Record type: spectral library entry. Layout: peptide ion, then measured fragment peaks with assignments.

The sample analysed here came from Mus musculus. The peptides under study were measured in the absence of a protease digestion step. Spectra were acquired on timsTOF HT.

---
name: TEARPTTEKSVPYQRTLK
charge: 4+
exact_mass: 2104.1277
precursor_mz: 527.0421
mz: [300.2003, 327.1674, 398.7254, 418.2237, 421.2100, 427.2298, 429.1937, 444.4576, 444.7510, 453.2659, 458.2331, 459.2487, 476.7645, 483.2700, 485.7642, 486.2521, 486.7519, 489.2539, 491.7488, 492.2501, 499.2940, 500.7560, 507.2420, 509.2767, 517.3489, 520.2926, 524.7645, 533.2655, 540.2770, 541.2892, 542.2785, 543.2747, 551.2819, 551.2917, 551.7842, 587.3203, 610.3599, 616.3517, 625.6845, 628.3039, 628.3771, 629.3365, 629.3473, 638.3225, 645.4027, 648.0159, 656.3356, 665.8809, 731.4249, 739.3766, 757.3795, 757.3892, 759.4178, 777.4313, 784.4353, 785.3758, 808.4681, 809.4531, 858.4301, 886.4298, 889.4879, 905.5211, 913.4725, 917.5089]
int: [6, 6, 6, 6, 5, 22, 7, 6, 6, 72, 7, 7, 8, 5, 11, 9, 10, 5, 7, 15, 10, 9, 6, 8, 7, 11, 6, 9, 7, 7, 24, 6, 7, 6, 12, 7, 9, 6, 7, 7, 13, 7, 5, 7, 34, 5, 47, 6, 5, 10, 6, 7, 14, 9, 11, 8, 25, 6, 11, 23, 5, 100, 6, 6]
annotation: [null, null, null, null, null, null, null, null, "y7-NH3++", "y7++", "b4", null, null, null, null, null, null, null, null, null, null, null, null, null, "y4", null, null, null, null, null, "b10-H2O++", null, "b10++", null, null, null, "y10++", null, "y16+++", null, "y5-NH3", null, null, "b6-H2O", "y5", null, "b6", "y11-H2O++", null, "b7-H2O", "b7", null, "internal-PYQRTL", null, null, null, "y6", null, "a8", "b8", null, "y7", null, null]
Confidence in the match: 99%

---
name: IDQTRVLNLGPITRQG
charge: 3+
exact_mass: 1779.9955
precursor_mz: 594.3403
mz: [283.8676, 284.1930, 334.7076, 336.1921, 336.6897, 336.7005, 365.2121, 371.1047, 389.6420, 404.2314, 405.1921, 413.7385, 421.2502, 429.0008, 452.2376, 456.7654, 461.2454, 462.2412, 462.7513, 462.8067, 467.5728, 470.7652, 475.2151, 476.5640, 485.2781, 506.2802, 513.3087, 518.7994, 525.0002, 527.3019, 527.8059, 547.3070, 547.3151, 555.8175, 555.8280, 574.3334, 577.0529, 587.9677, 589.3323, 655.0946, 662.4042, 671.3848, 672.3741, 690.1793, 712.4109, 712.9109, 713.3939, 713.4214, 713.9238, 728.4039, 728.4175, 776.9459, 776.9620, 777.4663, 825.4986, 826.4578, 826.4780, 834.4639, 841.4932, 853.4172, 940.5214, 956.5291, 1054.6163, 1111.6283]
int: [4, 5, 4, 39, 6, 5, 4, 5, 4, 4, 4, 8, 4, 4, 6, 8, 25, 6, 6, 4, 6, 24, 7, 4, 4, 4, 8, 9, 4, 5, 13, 5, 5, 6, 4, 34, 4, 4, 8, 5, 6, 100, 5, 6, 7, 7, 7, 7, 11, 52, 10, 14, 4, 5, 5, 5, 5, 32, 6, 4, 45, 6, 4, 9]
annotation: [null, null, null, "y6++", null, null, null, null, null, null, null, "b7++", "y8++", null, null, null, "y4", null, null, null, null, "b8++", null, null, null, null, null, "b9-NH3++", null, "b9++", null, "b10-NH3++", null, "b10++", null, "y5", null, null, null, null, "y12++", "y6", null, null, null, "y13++", "b6", null, null, "y7", null, "y14++", null, null, null, null, "b7", "y15++", "y8", null, "b8", null, null, null]
Confidence in the match: 99%

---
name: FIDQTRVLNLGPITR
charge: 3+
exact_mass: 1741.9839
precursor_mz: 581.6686
mz: [233.1626, 319.8647, 320.5310, 322.5289, 323.0665, 323.0753, 334.1036, 344.1169, 358.8818, 368.5663, 397.0994, 414.7290, 424.1243, 425.1126, 431.2404, 448.2724, 469.0233, 470.2699, 486.3062, 498.1286, 499.9741, 527.7748, 535.1391, 536.1205, 537.1359, 540.9102, 542.5479, 543.3260, 544.2919, 545.3300, 564.0831, 570.3581, 571.0353, 575.6984, 576.8316, 590.3295, 611.7098, 614.2768, 620.3787, 629.6853, 630.1525, 630.1686, 653.9414, 662.1293, 663.0140, 667.3849, 675.8997, 676.6610, 684.4127, 685.4041, 696.1152, 718.3942, 733.4106, 735.3260, 738.1410, 741.9238, 747.9138, 773.1892, 798.4339, 798.4631, 799.4810, 848.4564, 963.0245, 1088.5939]
int: [14, 3, 3, 5, 5, 5, 4, 4, 4, 3, 4, 5, 6, 4, 4, 9, 3, 3, 17, 3, 4, 3, 3, 3, 4, 3, 4, 28, 5, 6, 5, 4, 4, 6, 5, 4, 3, 3, 12, 4, 5, 5, 3, 16, 3, 4, 4, 3, 14, 7, 8, 3, 13, 3, 34, 100, 4, 4, 4, 21, 4, 3, 3, 4]
annotation: ["a2", null, null, null, null, null, null, null, null, null, null, null, null, null, null, null, null, null, "y4", null, null, null, null, null, null, null, null, "y5", "b9++", null, null, null, null, null, null, null, null, null, "y11++", null, null, null, null, null, null, null, "y12-NH3++", null, "y12++", null, null, null, "y13-NH3++", null, null, "y13++", null, null, null, "y14++", null, null, null, null]
Confidence in the match: 99%